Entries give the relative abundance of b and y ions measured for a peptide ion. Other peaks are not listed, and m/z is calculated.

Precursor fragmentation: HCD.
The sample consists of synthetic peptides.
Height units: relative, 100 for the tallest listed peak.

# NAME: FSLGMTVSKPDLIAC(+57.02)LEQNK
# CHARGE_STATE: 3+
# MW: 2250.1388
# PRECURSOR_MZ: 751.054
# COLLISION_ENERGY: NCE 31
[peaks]
952.484(100) <y17++>
235.108(91) <b2>
862.409(88) <y7>
1300.657(83) <y11>
858.453(61) <y15++>
791.372(44) <y6>
631.341(37) <y5>
147.113(37) <y1>
261.156(35) <y2>
1009.026(34) <y18++>
518.257(34) <y4>
807.930(30) <y14++>
758.395(28) <y13++>
1052.542(24) <y19++>
714.879(24) <y12++>
1053.024(23) <b19++>
975.493(19) <y8>
923.974(18) <y16++>
405.213(17) <b4>
650.832(16) <y11++>
1515.784(15) <y13>
536.254(12) <b5>
1276.661(11) <b12>
1203.604(8) <y10>
396.189(8) <y6++>
431.708(6) <y7++>

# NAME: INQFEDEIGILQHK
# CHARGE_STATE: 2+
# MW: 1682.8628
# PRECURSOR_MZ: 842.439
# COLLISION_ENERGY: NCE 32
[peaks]
695.420(100) <y6>
1328.684(79) <y11>
284.172(72) <y2>
525.314(72) <y4>
1181.616(62) <y10>
1052.573(58) <y9>
356.193(56) <b3>
228.134(51) <b2>
808.504(43) <y7>
937.547(33) <y8>
412.230(27) <y3>
785.897(13) <y13++>
638.398(11) <y5>
147.113(9) <y1>
1456.743(9) <y12>
503.261(9) <b4>
876.373(4) <b7>
664.846(3) <y11++>

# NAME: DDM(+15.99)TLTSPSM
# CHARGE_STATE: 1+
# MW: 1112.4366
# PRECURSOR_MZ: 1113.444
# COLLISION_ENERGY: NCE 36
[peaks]
334.143(100) <y3>
378.097(85) <b3>
479.144(79) <b4>
421.175(36) <y4>
237.090(23) <y2>
592.228(14) <b5>
693.276(10) <b6>
780.308(5) <b7>
150.058(3) <y1>

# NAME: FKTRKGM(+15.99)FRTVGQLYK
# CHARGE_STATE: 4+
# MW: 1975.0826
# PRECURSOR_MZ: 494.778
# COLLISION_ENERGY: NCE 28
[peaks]
567.647(100) <y14+++>
610.345(53) <y15+++>
777.422(29) <b13++>
518.617(27) <b13+++>
147.113(23) <y1>
833.964(20) <b14++>
310.176(19) <y2>
556.312(13) <b14+++>
556.317(13) <y9++>
276.171(4) <b2>
475.931(2) <b12+++>
608.340(2) <y5>
635.348(2) <b10++>
713.393(2) <b12++>
456.924(1) <b11+++>
423.901(1) <b10+++>
331.211(1) <b5++>
267.163(1) <b4++>
433.239(1) <b7++>
359.722(1) <b6++>

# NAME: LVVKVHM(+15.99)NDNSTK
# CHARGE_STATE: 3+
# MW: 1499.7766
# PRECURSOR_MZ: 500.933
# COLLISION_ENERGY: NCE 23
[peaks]
644.819(100) <y11++>
694.354(22) <y12++>
213.160(16) <b2>
595.285(9) <y10++>
413.174(4) <y7++>
531.238(4) <y9++>
449.235(3) <y4>
825.341(2) <y7>
526.781(2) <b9++>
678.305(2) <y6>
412.247(2) <b7++>
676.450(2) <b6>
481.703(1) <y8++>
147.113(1) <y1>
338.729(1) <b6++>
627.319(1) <b11++>
312.228(1) <b3>

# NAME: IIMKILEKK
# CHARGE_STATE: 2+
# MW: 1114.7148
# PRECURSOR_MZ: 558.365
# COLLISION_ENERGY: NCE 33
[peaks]
889.554(100) <y7>
227.175(64) <b2>
758.513(40) <y6>
630.419(40) <y5>
501.823(38) <y8++>
445.281(35) <y7++>
275.208(33) <y2>
147.113(28) <y1>
517.334(26) <y4>
599.395(18) <b5>
486.311(17) <b4>
1002.638(15) <y8>
404.250(13) <y3>
841.522(10) <b7>
379.760(8) <y6++>
712.479(8) <b6>
358.216(5) <b3>
969.617(3) <b8>
485.312(2) <b8++>

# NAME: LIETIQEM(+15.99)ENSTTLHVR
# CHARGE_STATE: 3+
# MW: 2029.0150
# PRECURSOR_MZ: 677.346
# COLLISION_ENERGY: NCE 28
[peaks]
902.431(100) <y15++>
837.909(78) <y14++>
227.175(77) <b2>
730.844(39) <y12++>
411.246(35) <y3>
787.386(24) <y13++>
625.378(24) <y5>
958.973(23) <y16++>
175.119(21) <y1>
927.501(18) <y8>
666.814(18) <y11++>
356.218(15) <b3>
813.458(15) <y7>
524.330(13) <y4>
457.266(13) <b4>
1056.543(13) <y9>
602.293(13) <y10++>
274.187(12) <y2>
726.426(12) <y6>
1203.579(7) <y10>
1332.621(6) <y11>
313.193(4) <y5++>
206.127(3) <y3++>

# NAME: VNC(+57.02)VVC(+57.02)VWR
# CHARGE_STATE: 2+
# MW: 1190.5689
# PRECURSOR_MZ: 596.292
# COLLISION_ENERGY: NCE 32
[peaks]
719.366(100) <y5>
978.465(61) <y7>
818.434(54) <y6>
620.297(51) <y4>
374.149(28) <b3>
214.119(23) <b2>
361.198(16) <y2>
175.119(13) <y1>
1092.508(11) <y8>
460.267(10) <y3>
473.218(6) <b4>
489.736(5) <y7++>
360.187(2) <y5++>
572.286(1) <b5>
546.758(1) <y8++>
732.317(1) <b6>

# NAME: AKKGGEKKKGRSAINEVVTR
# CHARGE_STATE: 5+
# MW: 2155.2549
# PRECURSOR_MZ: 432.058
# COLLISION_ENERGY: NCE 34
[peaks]
375.235(100) <y3>
175.119(60) <y1>
276.167(34) <y2>
518.646(26) <b15+++>
200.139(14) <b2>
561.660(14) <b16+++>
474.303(13) <y4>
777.465(10) <b15++>
571.320(7) <b6>
480.632(6) <b14+++>
385.256(5) <b4>
401.226(4) <y11+++>
841.987(4) <b16++>
663.902(4) <b13++>
628.383(3) <b12++>
591.343(3) <y16+++>
603.346(3) <y5>
188.121(3) <y3++>
390.247(3) <b11+++>
729.431(3) <y13++>
193.132(2) <b4++>
610.350(2) <y17+++>
414.259(2) <b8++>
328.234(2) <b3>

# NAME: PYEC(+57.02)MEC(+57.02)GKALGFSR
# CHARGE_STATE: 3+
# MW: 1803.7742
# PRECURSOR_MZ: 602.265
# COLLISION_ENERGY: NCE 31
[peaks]
854.368(100) <y14++>
772.836(81) <y13++>
650.362(58) <y6>
708.315(54) <y12++>
466.241(37) <y4>
579.325(34) <y5>
995.509(24) <y9>
261.123(23) <b2>
835.478(21) <y8>
628.300(19) <y11++>
498.258(16) <y9++>
1124.552(15) <y10>
390.166(12) <b3>
550.197(10) <b4>
562.779(9) <y10++>
1255.592(9) <y11>
175.119(7) <y1>
778.457(6) <y7>
810.280(6) <b6>
613.736(5) <b10++>
681.237(5) <b5>
409.219(3) <y3>
262.151(2) <y2>
389.732(2) <y7++>
1415.623(2) <y12>
418.243(2) <y8++>

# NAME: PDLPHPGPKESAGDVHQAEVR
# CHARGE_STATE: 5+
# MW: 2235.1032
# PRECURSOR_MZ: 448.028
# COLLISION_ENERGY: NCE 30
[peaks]
602.326(100) <y5>
370.196(70) <y6++>
419.730(68) <y7++>
274.187(62) <y2>
474.267(61) <y4>
559.617(60) <y16+++>
560.283(57) <b5>
505.754(53) <y9++>
213.087(46) <b2>
584.789(42) <y11++>
280.645(42) <b5++>
326.171(40) <b3>
175.119(33) <y1>
739.385(31) <y6>
541.273(31) <y10++>
838.921(26) <y16++>
423.224(23) <b4>
699.836(21) <b14++>
527.266(20) <y15+++>
403.230(18) <y3>
477.244(14) <y8++>
508.258(13) <y14+++>
749.370(12) <b15++>
588.288(10) <b17+++>
357.682(10) <b7++>
637.654(10) <y18+++>
466.893(9) <b14+++>
838.453(9) <y7>
713.358(8) <y13++>
356.854(7) <b10+++>
714.357(6) <b7>
1010.501(4) <y9>
313.840(4) <b9+++>

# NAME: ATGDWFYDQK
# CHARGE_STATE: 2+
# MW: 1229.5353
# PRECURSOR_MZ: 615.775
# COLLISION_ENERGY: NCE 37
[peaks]
553.262(100) <y4>
275.171(86) <y2>
700.330(86) <y5>
390.198(85) <y3>
173.092(83) <b2>
886.409(38) <y6>
147.113(37) <y1>
1058.458(36) <y8>
345.140(14) <b4>
1001.436(13) <y7>
531.220(8) <b5>
1159.505(4) <y9>
443.708(2) <y6++>
678.288(2) <b6>
230.114(2) <b3>

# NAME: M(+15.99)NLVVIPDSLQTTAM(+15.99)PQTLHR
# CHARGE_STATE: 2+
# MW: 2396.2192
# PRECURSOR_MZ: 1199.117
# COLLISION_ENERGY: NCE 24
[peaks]
1711.843(100) <y15>
573.307(58) <b5>
474.238(46) <b4>
686.391(44) <b6>
375.170(32) <b3>
751.421(30) <y6>
856.425(22) <y15++>
1824.927(18) <y16>
1923.996(14) <y17>
262.086(12) <b2>
1299.647(11) <y11>
912.967(10) <y16++>
175.119(9) <y1>
1171.589(9) <y10>
962.501(9) <y17++>
898.456(8) <y7>
898.470(8) <b8>
1012.036(7) <y18++>
1070.541(6) <y9>
312.178(6) <y2>